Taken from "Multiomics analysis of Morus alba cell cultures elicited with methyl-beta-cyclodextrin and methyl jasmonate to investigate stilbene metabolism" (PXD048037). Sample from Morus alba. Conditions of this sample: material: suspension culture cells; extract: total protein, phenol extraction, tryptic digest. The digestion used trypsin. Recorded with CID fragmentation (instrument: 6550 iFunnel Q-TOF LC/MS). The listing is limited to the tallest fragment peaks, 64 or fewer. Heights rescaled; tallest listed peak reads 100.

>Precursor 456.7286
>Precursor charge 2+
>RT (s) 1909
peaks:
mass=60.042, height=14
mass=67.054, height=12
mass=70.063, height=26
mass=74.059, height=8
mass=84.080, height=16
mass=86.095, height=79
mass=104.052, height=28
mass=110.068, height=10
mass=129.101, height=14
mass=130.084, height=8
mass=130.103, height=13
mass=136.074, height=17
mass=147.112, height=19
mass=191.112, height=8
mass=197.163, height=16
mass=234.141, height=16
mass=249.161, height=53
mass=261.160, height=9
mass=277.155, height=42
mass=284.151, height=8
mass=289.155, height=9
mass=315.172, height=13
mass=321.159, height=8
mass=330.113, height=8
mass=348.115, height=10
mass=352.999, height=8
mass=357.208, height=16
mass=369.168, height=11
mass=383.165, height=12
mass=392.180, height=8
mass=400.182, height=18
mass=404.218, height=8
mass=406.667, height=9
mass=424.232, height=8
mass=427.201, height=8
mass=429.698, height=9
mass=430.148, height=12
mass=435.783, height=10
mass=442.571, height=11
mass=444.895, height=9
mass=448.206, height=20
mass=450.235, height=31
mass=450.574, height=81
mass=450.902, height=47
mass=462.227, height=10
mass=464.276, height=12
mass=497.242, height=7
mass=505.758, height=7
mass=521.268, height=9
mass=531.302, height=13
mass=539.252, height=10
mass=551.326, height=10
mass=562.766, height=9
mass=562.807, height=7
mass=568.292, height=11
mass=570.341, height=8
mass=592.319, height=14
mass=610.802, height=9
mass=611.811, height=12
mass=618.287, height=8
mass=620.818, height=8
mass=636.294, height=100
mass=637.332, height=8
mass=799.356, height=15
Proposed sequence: LYDSLCAK
Estimated confidence: 95%
Other possibilities: none found
Modifications: none; Chemical formula: C40H65N9O13S; Mass error: +0.4 ppm; Explained intensity: 40%; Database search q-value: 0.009; Source protein: Aspartate aminotransferase (L484_014455, W9QJN2); Protein positions: 406-413; Neutral mass: 911.443 Da; Order taken from the database: S4-L5, C6-A7
Peak identities: immonium K-NH3 at 84.080 | immonium L/I at 86.095 | y1-H2O at 129.101 | y1-NH3 at 130.084 | immonium Y at 136.074 | y1 at 147.112 | a2 at 249.161 | b2 at 277.155 | y3 at 321.159 | b3 at 392.180 | y7 2+ at 400.182 | precursor-NH3 2+ at 448.206 | y5 at 521.268 | y6-H2O at 618.287 | y6 at 636.294 | y7 at 799.356